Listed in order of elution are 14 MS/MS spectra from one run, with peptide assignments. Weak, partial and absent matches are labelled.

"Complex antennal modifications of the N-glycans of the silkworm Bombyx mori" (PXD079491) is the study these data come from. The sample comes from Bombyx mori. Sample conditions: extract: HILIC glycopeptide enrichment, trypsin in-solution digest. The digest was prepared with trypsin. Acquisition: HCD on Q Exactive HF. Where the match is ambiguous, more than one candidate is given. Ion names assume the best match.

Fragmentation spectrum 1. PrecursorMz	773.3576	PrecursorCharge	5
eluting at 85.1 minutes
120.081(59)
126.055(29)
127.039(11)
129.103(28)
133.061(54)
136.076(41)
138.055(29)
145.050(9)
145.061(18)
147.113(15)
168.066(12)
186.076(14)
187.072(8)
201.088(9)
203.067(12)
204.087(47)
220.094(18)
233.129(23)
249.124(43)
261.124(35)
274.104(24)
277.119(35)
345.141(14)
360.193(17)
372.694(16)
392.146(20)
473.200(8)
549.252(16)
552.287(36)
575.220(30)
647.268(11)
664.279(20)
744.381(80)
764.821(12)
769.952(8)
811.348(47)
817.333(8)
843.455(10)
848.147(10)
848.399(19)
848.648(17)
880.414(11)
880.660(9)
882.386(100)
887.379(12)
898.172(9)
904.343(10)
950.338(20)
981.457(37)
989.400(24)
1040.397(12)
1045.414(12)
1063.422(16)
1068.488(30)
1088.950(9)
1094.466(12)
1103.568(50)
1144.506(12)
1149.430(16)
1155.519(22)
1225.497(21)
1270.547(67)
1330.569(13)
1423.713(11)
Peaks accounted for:
ion	m/z
y1	147.11
y6	744.38
y6(2+)	372.69
y7	843.46
y9	1103.57
y9(2+)	552.29
b2	145.06
b3	274.10
b4	345.14
b5	473.20
b23(2+)	1225.50
b23(3+)	817.33
b25(2+)	1330.57
b25(3+)	887.38
y1-18	129.10
internal-VPY	360.19
immonium Y	136.08
ID: SGEAQGIAQNHGNNEDDDRNPDDPLVPYVPPHEHK via the M+1 peak
Match confidence: 85%
Calculated monoisotopic mass: 3860.7375 Da | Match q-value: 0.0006

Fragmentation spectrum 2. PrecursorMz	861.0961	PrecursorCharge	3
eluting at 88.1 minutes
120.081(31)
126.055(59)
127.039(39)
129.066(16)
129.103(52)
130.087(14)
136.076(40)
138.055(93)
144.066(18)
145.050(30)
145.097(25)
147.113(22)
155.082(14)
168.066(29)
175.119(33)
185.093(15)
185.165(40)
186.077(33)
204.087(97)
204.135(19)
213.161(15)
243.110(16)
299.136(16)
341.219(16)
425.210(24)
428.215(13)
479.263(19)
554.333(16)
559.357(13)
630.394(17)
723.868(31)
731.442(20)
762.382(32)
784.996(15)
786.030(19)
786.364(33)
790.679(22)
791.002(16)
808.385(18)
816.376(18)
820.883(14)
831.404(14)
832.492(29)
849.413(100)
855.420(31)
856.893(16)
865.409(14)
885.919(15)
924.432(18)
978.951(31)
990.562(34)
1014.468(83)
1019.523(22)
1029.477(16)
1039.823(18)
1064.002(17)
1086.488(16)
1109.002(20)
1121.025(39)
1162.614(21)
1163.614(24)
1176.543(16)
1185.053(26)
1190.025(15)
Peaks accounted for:
ion	m/z
y1	175.12
y5	559.36
y6	630.39
y7	731.44
y8	832.49
y10	990.56
y12	1162.61
y19(2+)	978.95
y20(2+)	1014.47
y21(2+)	1064.00
y22(2+)	1121.03
y23(2+)	1185.05
b2	213.16
b3	341.22
b5	554.33
y23-17(2+)	1176.54
a2	185.17
parent-17(3+)	855.42
y12 M+1	1163.61
ID: LVQNVANNTNEEAGDGTTTATVLAR, carrying a sodium ion in place of a proton (+21.982 Da) at an undetermined site
Match confidence: 90%

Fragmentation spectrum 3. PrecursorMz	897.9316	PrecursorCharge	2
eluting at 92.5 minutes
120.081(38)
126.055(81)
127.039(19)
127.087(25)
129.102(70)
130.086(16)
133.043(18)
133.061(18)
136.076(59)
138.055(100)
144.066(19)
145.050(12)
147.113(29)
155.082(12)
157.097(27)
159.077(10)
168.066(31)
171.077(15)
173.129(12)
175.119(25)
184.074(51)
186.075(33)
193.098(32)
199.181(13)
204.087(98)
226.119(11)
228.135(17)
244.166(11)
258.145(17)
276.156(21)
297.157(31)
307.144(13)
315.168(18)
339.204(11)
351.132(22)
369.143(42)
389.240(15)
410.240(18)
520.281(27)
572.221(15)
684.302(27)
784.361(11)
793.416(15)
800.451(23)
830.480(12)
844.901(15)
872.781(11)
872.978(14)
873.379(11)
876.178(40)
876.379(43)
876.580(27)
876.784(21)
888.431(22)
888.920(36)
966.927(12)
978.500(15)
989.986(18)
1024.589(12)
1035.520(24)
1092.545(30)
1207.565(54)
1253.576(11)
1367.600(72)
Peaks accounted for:
ion	m/z
y1	147.11
y2	276.16
y3	389.24
y4	520.28
y7	793.42
y10	978.50
y11	1035.52
y12	1092.55
y13	1207.57
y14	1367.60
y14(2+)	684.30
y16(2+)	784.36
b2	157.10
b3	228.14
b4	315.17
y1-17	130.09
y2-18	258.15
b4-18	297.16
b5-18	410.24
a2	129.10
parent-18(2+)	888.92
immonium C(cam)	133.04
ID: GVASIC[+57.0215]N[+0.9840]GGGGASSVMIEK
Match confidence: 99%
Calculated monoisotopic mass: 1793.8288 Da | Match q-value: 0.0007

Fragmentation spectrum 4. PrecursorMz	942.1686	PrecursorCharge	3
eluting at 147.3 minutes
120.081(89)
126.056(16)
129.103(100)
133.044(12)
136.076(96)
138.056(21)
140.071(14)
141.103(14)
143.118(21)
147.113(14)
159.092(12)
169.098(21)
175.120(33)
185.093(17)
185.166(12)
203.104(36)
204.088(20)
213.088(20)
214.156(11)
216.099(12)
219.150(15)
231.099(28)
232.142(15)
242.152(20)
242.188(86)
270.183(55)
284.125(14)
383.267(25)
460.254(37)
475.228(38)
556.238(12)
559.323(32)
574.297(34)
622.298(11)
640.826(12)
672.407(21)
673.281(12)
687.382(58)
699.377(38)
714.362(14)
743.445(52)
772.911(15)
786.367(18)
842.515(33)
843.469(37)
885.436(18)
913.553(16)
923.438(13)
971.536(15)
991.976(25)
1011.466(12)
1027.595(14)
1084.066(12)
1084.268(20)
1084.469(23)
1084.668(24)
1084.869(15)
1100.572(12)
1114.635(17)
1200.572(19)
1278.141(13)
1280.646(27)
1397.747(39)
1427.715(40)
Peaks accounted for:
ion	m/z
y1	147.11
y5	460.25
y6	559.32
y7	672.41
y8	743.45
y9	842.52
y10	913.55
y11	1027.60
y12	1114.64
y15	1397.75
y15(2+)	699.38
y16(2+)	772.91
y25(2+)	1278.14
b2	270.18
b3	383.27
b11	1280.65
b11(2+)	640.83
b12	1427.72
b12(2+)	714.36
b18(2+)	991.98
a1	129.10
a2	242.19
internal-PD-28	185.09
internal-PD	213.09
internal-AVA	242.15
internal-PDA	284.13
internal-PDASNA	556.24
immonium F	120.08
immonium W	159.09
ID: [+57.0215]-VIIWGNHSSTQFPDASNAVAIVGGAQK
Match confidence: 40%

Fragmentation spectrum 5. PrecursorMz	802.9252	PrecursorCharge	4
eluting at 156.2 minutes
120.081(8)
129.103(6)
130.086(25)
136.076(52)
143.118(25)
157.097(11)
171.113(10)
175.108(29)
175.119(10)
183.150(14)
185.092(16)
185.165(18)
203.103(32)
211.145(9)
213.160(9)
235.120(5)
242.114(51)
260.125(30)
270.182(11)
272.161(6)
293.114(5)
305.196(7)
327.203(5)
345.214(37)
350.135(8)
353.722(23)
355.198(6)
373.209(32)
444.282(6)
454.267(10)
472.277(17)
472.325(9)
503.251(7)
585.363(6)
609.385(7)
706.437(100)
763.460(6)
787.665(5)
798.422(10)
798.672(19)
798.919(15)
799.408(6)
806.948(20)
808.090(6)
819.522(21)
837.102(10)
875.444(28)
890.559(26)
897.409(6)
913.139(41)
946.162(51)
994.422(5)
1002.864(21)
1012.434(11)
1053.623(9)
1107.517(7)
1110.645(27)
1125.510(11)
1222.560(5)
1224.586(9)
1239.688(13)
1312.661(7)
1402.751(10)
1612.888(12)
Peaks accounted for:
ion	m/z
y1	175.12
y4	472.33
y5	609.39
y5(2+)	305.20
y6	706.44
y6(2+)	353.72
y7	819.52
y8	890.56
y9	1053.62
y10	1110.65
y11	1239.69
y12	1402.75
y14	1612.89
y14(2+)	806.95
y22(3+)	808.09
y23(3+)	837.10
y24(2+)	1312.66
y24(3+)	875.44
y25(3+)	913.14
y26(3+)	946.16
y28(3+)	1002.86
b2	203.10
b3	260.13
b4	373.21
b5	472.28
b6	585.36
b2-18	185.09
b3-18	242.11
b4-18	355.20
b5-18	454.27
a2	175.11
a4	345.21
a5	444.28
parent-18(4+)	798.42
parent-17(4+)	798.67
internal-GV-28	129.10
internal-GI-28	143.12
internal-GV	157.10
internal-GI	171.11
internal-PI-28	183.15
internal-IV-28	185.17
internal-PI	211.15
internal-IV	213.16
internal-PH	235.12
internal-GIV	270.18
internal-TGI	272.16
internal-YE	293.11
internal-YEG	350.14
internal-PIYE	503.25
immonium Y	136.08
parent-17(4+) M+1	798.92
ID: TTGIVLDSGDGVSH[+57.0215]TVPIYEGYALPHAILR
Match confidence: 50%
Not ruled out: TTGIVLD[+57.0215]SGDGVSHTVPIYEGYALPHAILR, probability 10%; TTGIVLDSGD[+57.0215]GVSHTVPIYEGYALPHAILR, probability 10%

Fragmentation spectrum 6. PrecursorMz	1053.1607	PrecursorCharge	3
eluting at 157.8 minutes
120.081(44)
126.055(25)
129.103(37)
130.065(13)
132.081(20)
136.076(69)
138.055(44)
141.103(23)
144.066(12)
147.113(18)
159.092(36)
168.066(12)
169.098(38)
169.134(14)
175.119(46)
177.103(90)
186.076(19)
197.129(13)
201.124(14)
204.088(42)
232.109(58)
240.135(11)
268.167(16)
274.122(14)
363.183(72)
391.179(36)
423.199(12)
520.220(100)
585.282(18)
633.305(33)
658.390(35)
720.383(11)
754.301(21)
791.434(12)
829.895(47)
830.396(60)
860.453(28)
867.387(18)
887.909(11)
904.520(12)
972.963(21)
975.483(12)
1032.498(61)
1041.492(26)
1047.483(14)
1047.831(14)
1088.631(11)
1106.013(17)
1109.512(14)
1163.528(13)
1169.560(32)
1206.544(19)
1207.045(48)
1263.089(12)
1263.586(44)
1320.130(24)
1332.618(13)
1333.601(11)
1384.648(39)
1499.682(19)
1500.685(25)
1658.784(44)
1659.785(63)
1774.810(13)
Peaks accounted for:
ion	m/z
y1	175.12
y5	658.39
y7	860.45
y8	975.48
y9	1032.50
y10	1169.56
y10(2+)	585.28
y11	1332.62
y15	1658.78
y15(2+)	829.90
y22(2+)	1206.54
y23(2+)	1263.09
b2	391.18
b3	520.22
b4	633.31
b11	1384.65
b12	1499.68
a1	177.10
a2	363.18
parent-17(3+)	1047.48
internal-IS	201.12
internal-HGID	423.20
immonium F	120.08
immonium Y	136.08
immonium W	159.09
y15(2+) M+1	830.40
y22(2+) M+1	1207.05
b12 M+1	1500.69
y15 M+1	1659.79
ID: [+57.0215]-FWEIISDEHGIDPTGAYHGDSDLQLER
Match confidence: 65%

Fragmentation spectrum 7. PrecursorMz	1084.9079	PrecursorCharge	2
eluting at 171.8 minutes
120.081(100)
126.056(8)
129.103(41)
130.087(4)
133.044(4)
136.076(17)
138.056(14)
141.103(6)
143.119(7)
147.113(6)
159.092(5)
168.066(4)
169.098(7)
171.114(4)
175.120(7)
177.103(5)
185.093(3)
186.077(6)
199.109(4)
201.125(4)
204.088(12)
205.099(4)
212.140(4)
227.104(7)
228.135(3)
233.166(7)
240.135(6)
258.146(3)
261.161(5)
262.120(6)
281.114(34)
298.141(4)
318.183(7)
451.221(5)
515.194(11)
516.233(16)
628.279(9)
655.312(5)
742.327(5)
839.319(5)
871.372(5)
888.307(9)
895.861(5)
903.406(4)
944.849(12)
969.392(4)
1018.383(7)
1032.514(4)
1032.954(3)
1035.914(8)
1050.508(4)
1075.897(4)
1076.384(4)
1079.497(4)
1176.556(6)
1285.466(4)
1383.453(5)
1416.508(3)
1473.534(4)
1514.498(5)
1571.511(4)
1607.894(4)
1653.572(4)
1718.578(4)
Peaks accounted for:
ion	m/z
y2	281.11
y4	451.22
y6	655.31
y14	1653.57
b2	258.15
b4	516.23
b6	742.33
b7	871.37
b11	1383.45
b12	1514.50
b13	1571.51
b14	1718.58
b15(2+)	888.31
b16(2+)	944.85
b17(2+)	1018.38
b2-18	240.14
b11-98	1285.47
b12-98	1416.51
b13-98	1473.53
b15-98(2+)	839.32
b16-98(2+)	895.86
b17-98(2+)	969.39
parent-98(2+)	1035.91
parent-18(2+)	1075.90
parent-17(2+)	1076.38
internal-GL-28	143.12
internal-GL	171.11
internal-GF-28	177.10
internal-EP-28	199.11
internal-GF	205.10
internal-EP	227.10
internal-LF-28	233.17
internal-LF	261.16
internal-GFG	262.12
internal-FGL	318.18
immonium F	120.08
ID: KEEEPEES[+79.9663]DDDMGFGLFD
Match confidence: 95%
Calculated monoisotopic mass: 2167.7817 Da | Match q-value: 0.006

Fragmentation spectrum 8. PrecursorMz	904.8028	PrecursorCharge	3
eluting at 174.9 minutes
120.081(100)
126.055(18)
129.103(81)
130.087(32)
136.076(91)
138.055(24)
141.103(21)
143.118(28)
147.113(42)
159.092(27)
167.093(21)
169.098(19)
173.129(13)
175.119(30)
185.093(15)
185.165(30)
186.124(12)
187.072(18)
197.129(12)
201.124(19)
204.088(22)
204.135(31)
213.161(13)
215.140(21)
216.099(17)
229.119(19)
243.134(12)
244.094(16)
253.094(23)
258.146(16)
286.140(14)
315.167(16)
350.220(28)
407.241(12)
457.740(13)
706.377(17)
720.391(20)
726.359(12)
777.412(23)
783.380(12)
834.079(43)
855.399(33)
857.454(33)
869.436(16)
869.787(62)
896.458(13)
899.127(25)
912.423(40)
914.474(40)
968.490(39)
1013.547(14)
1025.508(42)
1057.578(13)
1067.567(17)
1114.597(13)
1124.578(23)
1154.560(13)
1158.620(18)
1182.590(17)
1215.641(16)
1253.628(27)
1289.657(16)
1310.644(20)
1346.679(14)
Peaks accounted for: none
ID: unassigned

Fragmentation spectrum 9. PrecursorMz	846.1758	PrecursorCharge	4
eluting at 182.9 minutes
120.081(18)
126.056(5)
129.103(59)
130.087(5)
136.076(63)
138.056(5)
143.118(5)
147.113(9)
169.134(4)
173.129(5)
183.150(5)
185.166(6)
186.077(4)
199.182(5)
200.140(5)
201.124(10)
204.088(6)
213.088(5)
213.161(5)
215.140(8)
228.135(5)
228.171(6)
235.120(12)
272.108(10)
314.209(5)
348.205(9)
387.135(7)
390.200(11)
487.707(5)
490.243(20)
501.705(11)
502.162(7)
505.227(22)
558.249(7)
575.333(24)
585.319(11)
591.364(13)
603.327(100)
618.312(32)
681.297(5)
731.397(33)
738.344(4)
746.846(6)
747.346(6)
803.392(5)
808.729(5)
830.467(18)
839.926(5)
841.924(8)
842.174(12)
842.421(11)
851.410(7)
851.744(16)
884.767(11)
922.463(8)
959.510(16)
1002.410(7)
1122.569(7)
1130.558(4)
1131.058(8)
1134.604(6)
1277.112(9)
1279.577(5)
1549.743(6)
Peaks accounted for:
ion	m/z
y1	147.11
y3	390.20
y4	505.23
y5	618.31
y6	731.40
y7	830.47
y8	959.51
y9	1122.57
y13	1549.74
b2	272.11
b3	387.14
b4	502.16
b8	1002.41
b8(2+)	501.71
b9(2+)	558.25
b12(2+)	746.85
b13(2+)	803.39
b19(2+)	1130.56
b21(3+)	851.41
y1-18	129.10
y1-17	130.09
b11-18(2+)	681.30
parent-17(4+)	841.92
immonium Y	136.08
b12(2+) M+1	747.35
parent-17(4+) M+1	842.17
parent-17(4+) M+2	842.42
b21(3+) M+1	851.74
b19(2+) M+1	1131.06
ID: C[+39.9949]KDDVYTHLYTLIVKPDNTYEVLIDNEK
Match confidence: 75%

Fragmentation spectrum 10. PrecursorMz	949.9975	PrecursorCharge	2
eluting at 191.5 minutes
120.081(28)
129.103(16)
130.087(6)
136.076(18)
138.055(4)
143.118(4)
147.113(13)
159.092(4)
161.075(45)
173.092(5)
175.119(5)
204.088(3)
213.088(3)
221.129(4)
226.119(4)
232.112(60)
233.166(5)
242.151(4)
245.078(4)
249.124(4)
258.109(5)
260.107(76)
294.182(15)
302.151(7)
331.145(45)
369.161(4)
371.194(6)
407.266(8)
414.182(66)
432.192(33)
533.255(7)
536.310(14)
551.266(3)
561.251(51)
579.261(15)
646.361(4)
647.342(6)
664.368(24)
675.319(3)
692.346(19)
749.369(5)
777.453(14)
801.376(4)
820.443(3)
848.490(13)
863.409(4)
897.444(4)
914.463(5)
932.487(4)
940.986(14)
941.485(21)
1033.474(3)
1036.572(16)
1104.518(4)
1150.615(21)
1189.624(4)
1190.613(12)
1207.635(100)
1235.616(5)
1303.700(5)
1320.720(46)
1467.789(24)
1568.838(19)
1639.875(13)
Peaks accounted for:
ion	m/z
y1	147.11
y2	294.18
y3	407.27
y4	536.31
y5	664.37
y6	777.45
y7	848.49
y9	1036.57
y10	1150.62
y11	1207.64
y12	1320.72
y13	1467.79
y14	1568.84
y15	1639.88
y15(2+)	820.44
b2	260.11
b3	331.15
b4	432.19
b5	579.26
b6	692.35
b7	749.37
b8	863.41
b12	1235.62
y1-18	129.10
y1-17	130.09
y5-18	646.36
y5-17	647.34
y11-18	1189.62
y11-17	1190.61
y12-17	1303.70
b4-18	414.18
b5-18	561.25
b10-18	1033.47
b11-18	1104.52
a1	161.08
a2	232.11
a5	551.27
parent-18(2+)	940.99
parent-17(2+)	941.49
internal-AT	173.09
internal-TF-28	221.13
internal-IQ	242.15
internal-TF	249.12
internal-QE	258.11
internal-IQE	371.19
immonium F	120.08
ID: [+57.0215]-MAATFIGNSTAIQELFK
Match confidence: 60%
Not ruled out: M[+57.0215]AATFIGNSTAIQELFK, probability 5%

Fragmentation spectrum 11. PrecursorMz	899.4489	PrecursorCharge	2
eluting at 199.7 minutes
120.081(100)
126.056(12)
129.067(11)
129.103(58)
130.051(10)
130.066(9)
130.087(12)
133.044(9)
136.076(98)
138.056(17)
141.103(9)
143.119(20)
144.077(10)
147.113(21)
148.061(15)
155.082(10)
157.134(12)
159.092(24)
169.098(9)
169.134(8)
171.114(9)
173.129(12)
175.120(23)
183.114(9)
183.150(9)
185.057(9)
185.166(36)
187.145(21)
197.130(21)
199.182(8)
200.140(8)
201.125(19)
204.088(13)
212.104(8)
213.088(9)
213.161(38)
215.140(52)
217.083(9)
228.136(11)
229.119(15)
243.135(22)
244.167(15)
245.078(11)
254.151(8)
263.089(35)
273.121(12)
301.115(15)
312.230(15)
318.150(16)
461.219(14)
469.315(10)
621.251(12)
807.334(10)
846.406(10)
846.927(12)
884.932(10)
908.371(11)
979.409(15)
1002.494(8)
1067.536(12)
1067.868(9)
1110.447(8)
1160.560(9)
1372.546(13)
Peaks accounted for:
ion	m/z
y1	147.11
y4	461.22
y5	621.25
y6	807.33
y7	908.37
y8	979.41
y9	1110.45
y11	1372.55
b2	213.16
b3	312.23
y1-18	129.10
y1-17	130.09
a2	185.17
immonium F	120.08
immonium C(cam)	133.04
immonium W	159.09
ID: LVVIDFMATWC[+57.0215]GPC[+57.0215]K via the M+1 peak
Match confidence: 99%
Calculated monoisotopic mass: 1795.8460 Da | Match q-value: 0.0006

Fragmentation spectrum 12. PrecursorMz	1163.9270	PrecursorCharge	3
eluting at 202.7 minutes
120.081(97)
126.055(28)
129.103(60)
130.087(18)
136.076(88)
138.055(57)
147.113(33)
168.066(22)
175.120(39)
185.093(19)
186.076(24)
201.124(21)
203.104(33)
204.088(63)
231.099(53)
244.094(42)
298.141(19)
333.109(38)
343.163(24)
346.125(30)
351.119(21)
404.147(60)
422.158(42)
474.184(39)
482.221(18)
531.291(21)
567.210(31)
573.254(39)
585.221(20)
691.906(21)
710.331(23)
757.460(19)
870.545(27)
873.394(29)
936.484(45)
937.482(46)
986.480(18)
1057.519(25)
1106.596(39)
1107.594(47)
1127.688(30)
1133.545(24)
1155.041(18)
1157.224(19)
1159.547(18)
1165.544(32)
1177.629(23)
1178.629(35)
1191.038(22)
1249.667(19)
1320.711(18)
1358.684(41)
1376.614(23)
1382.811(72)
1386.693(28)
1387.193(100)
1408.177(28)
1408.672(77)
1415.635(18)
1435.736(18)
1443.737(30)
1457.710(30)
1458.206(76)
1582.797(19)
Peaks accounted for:
ion	m/z
y1	175.12
y4	531.29
y6	757.46
y7	870.55
y10	1127.69
y13	1382.81
y13(2+)	691.91
b3-18	298.14
immonium F	120.08
ID: DVTFLNDC[+57.0215]IGPEVETAC[+57.0215]ANPSAGSIILLENLR via the M+1 peak
Match confidence: 40%
Not ruled out: DVTFLN[+0.9840]DC[+57.0215]IGPEVETAC[+57.0215]ANPSAGSIILLENLR, probability 10%; DVTFLNDC[+57.0215]IGPEVETAC[+57.0215]AN[+0.9840]PSAGSIILLENLR, probability 5%

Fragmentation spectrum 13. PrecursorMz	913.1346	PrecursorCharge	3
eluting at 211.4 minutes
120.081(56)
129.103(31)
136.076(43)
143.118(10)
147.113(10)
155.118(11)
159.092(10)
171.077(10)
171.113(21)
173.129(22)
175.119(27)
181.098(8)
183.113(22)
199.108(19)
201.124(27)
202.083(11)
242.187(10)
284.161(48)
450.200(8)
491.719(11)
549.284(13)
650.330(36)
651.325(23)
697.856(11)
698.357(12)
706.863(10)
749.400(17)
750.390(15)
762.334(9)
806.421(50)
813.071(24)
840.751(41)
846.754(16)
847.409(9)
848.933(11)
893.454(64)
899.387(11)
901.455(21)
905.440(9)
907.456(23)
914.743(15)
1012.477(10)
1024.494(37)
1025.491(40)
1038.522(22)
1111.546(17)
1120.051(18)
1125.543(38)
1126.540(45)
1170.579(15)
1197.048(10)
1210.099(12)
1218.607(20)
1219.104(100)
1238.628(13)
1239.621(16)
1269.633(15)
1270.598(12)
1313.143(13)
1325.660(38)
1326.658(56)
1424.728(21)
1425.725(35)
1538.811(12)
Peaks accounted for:
ion	m/z
y1	175.12
y4	549.28
y5	650.33
y6	749.40
y7	806.42
y8	893.45
y9	1024.49
y10	1125.54
y11	1238.63
y12	1325.66
y13	1424.73
y22(2+)	1218.61
b2	201.12
b13(2+)	706.86
y22-17(2+)	1210.10
b2-18	183.11
b3-18	284.16
b13-18(2+)	697.86
b16-17(2+)	848.93
a2	173.13
parent-17(3+)	907.46
internal-TP-28	171.11
internal-TP-18	181.10
internal-TP	199.11
immonium Y	136.08
b13-18(2+) M+1	698.36
y9 M+1	1025.49
y10 M+1	1126.54
y11 M+1	1239.62
y12 M+1	1326.66
y13 M+1	1425.73
ID: LSTPTYGDLN[+0.9840]HLVSLTMSGVTTC[+57.0215]LR
Match confidence: 60%
Not ruled out: LSTPTYGDLNHLVSLTMSGVTTC[+57.0215]LR via the M+1 peak, probability 20%

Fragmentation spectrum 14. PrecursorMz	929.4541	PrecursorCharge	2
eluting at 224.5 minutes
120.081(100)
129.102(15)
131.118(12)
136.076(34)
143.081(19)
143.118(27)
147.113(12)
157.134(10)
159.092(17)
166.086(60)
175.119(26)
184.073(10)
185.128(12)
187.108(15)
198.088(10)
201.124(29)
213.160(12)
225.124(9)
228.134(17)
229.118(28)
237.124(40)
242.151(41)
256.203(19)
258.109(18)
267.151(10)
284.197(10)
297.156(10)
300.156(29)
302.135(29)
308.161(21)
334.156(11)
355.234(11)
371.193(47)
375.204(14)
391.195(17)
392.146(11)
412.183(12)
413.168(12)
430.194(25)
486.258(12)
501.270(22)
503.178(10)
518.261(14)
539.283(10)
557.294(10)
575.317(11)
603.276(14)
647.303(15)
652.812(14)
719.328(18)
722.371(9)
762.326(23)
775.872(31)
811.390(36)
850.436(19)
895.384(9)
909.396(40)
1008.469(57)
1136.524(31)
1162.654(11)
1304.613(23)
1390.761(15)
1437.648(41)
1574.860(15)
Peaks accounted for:
ion	m/z
y1	166.09
y2	237.12
y3	308.16
y7	722.37
y8	850.44
b2	242.15
b3	371.19
b4	518.26
b5	647.30
b6	762.33
b7	909.40
b8	1008.47
b9	1136.52
b12	1437.65
b2-17	225.12
b11-18	1304.61
internal-AA	143.08
internal-IA-28	157.13
internal-IA	185.13
internal-SV	187.11
internal-DI-28	201.12
internal-VQ	228.13
internal-DI	229.12
internal-QE	258.11
internal-DIA	300.16
internal-SVD	302.14
internal-FVQ	375.20
internal-FED	392.15
internal-QSVD	430.19
immonium F	120.08
ID: IQEFEDFVQSVDIAAF
Match confidence: 99%
Calculated monoisotopic mass: 1856.8832 Da | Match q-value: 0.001